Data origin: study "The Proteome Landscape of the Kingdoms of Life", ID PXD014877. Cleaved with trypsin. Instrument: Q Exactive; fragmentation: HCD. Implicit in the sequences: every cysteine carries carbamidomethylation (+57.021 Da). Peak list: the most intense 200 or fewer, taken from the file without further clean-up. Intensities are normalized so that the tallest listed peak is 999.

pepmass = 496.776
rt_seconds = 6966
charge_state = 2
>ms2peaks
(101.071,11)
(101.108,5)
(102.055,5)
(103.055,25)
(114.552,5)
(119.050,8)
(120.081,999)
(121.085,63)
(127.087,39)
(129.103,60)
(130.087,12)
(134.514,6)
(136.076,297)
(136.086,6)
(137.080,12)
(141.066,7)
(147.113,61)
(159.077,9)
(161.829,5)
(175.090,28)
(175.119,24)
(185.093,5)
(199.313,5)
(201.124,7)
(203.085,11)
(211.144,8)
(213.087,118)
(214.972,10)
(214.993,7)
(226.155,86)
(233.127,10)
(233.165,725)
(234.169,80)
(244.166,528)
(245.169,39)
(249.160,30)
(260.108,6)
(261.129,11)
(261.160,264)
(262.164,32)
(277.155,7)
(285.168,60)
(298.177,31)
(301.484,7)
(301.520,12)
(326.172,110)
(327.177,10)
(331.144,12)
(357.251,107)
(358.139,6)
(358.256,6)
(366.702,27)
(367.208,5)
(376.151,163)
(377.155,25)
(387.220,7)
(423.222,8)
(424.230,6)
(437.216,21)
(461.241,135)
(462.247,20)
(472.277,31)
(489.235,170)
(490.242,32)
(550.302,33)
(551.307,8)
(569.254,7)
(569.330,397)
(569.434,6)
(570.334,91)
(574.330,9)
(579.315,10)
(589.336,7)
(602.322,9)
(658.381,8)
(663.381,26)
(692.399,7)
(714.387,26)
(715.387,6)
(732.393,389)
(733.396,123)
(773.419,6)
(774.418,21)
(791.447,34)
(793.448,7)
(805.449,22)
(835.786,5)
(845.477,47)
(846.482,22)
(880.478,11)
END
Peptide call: FLYPDIPK (very strong, 99%)
Bond coverage: 7 of 7
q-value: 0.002
Measured neutral mass: 991.537 Da
Labelled peaks: 147.113 y1+, 244.166 y2+, 357.251 y3+, 472.277 y4+, 569.330 y5+, 285.168 y5++, 732.393 y6+, 366.702 y6++, 845.477 y7+, 261.160 b2+, 129.103 y1-H2O+, 130.087 y1-NH3+, 226.155 y2-H2O+, 714.387 y6-H2O+, 233.165 a2+, 185.093 PD-CO internal, 211.144 IP internal, 213.087 PD internal, 249.160 LY-CO internal, 277.155 LY internal, 326.172 PDI internal, 376.151 YPD internal, 423.222 PDIP internal, 489.235 LYPD internal, 101.108 imm. K, 120.081 imm. F, 136.076 imm. Y, 121.085 imm. F 13C, 137.080 imm. Y 13C, 234.169 a2+ 13C, 245.169 y2+ 13C, 262.164 b2+ 13C, 327.177 PDI internal 13C, 358.256 y3+ 13C, 377.155 YPD internal 13C, 490.242 LYPD internal 13C, 570.334 y5+ 13C, 715.387 y6-H2O+ 13C, 733.396 y6+ 13C, 846.482 y7+ 13C